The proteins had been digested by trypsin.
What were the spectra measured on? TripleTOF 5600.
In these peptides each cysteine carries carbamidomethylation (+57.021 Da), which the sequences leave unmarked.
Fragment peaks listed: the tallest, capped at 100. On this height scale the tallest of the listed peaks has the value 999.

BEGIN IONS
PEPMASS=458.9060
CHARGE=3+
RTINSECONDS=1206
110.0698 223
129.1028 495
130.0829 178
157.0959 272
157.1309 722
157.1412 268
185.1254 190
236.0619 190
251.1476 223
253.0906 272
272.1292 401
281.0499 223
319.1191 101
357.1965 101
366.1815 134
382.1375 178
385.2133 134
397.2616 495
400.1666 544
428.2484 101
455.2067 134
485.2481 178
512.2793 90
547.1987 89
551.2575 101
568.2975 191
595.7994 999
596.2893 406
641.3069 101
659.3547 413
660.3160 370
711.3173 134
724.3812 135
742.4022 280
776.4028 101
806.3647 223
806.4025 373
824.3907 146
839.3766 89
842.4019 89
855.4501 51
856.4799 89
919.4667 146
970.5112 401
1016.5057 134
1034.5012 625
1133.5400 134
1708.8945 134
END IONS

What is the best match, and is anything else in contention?
AIGVDLM(ox)FDHIK
Confidence: near certain

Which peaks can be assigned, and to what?
y10 2+ 595.7994
a2 157.1309
y8 1034.5012
y1-H2O 129.1028
y3 397.2616
y5 659.3547
y6 806.4025
imm. H 110.0698
b2 185.1254
y7 919.4667
internal-DHI 366.1815
y8-H2O 1016.5057
y4 512.2793
internal-M(ox)FDH 547.1987

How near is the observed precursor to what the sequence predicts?
-3.7 ppm, based on a calculated m/z of 458.9077.